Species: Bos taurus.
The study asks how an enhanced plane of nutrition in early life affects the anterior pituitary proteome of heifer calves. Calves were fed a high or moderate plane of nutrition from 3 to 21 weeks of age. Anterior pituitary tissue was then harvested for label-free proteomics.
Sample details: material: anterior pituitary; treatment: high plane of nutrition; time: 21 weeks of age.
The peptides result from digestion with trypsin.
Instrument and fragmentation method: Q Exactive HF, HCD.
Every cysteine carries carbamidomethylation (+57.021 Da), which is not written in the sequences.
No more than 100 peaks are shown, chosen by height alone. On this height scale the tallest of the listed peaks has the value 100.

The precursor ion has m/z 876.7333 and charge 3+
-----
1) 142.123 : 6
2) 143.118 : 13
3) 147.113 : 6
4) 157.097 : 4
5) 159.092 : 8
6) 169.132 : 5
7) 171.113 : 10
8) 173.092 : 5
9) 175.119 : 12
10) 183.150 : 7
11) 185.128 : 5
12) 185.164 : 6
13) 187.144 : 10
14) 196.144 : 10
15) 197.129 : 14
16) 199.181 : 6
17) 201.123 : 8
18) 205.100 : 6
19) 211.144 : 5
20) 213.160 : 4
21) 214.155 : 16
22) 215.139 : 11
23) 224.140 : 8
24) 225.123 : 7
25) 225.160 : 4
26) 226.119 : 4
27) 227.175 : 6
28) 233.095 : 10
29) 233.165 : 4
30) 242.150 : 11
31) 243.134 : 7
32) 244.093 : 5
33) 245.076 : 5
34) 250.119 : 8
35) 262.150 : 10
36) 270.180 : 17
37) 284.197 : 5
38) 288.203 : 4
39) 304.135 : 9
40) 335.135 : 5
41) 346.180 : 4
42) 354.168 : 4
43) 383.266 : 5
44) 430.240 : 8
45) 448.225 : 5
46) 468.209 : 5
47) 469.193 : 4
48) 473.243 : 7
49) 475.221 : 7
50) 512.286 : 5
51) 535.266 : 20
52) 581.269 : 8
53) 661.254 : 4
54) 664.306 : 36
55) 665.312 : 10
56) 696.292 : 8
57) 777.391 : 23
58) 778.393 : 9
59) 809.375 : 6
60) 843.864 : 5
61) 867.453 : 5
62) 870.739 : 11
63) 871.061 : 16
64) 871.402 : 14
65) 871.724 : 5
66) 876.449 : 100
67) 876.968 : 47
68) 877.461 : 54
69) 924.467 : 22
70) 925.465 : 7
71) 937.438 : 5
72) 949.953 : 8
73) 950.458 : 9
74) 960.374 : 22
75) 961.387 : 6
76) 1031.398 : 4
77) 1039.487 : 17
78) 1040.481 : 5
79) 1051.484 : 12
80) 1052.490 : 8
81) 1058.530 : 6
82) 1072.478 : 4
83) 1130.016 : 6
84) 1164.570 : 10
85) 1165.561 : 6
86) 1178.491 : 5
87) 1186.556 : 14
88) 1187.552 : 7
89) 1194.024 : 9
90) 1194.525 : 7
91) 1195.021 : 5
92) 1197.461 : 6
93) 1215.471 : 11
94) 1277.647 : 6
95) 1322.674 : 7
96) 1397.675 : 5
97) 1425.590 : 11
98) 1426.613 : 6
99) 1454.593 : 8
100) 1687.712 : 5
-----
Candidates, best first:
  QLEDEDGSRDSPLFDFIESCLR | 99%
PTMs: only the fixed ones
Monoisotopic mass: 2627.1810 Da
Explained intensity: 35%
Bonds covered: 10 of 21
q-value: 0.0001
Neutral mass: 2627.178 Da
Ion assignments: 175.12 = y1+, 214.16 = a2+, 224.14 = b2-H2O+, 225.12 = b2-NH3+, 242.15 = b2+, 288.20 = y2+, 354.17 = b3-NH3+, 468.21 = b4-H2O+, 469.19 = b4-NH3+, 473.24 = int(PLFD), 535.27 = y4+, 664.31 = y5+, 665.31 = y5+ M+1, 777.39 = y6+, 778.39 = y6+ M+1, 843.86 = b15-H2O++, 870.74 = parent-H2O+++, 871.06 = parent-NH3+++, 871.40 = parent-NH3+++ M+1, 924.47 = y7+, 925.47 = y7+ M+1, 949.95 = y16++, 950.46 = y16++ M+1, 1039.49 = y8+, 1040.48 = y8+ M+1, 1186.56 = y9+, 1187.55 = y9+ M+1, 1194.02 = y20++, 1194.53 = y20++ M+1, 1195.02 = y20++ M+2, 1215.47 = b11-NH3+, 1687.71 = b15-NH3+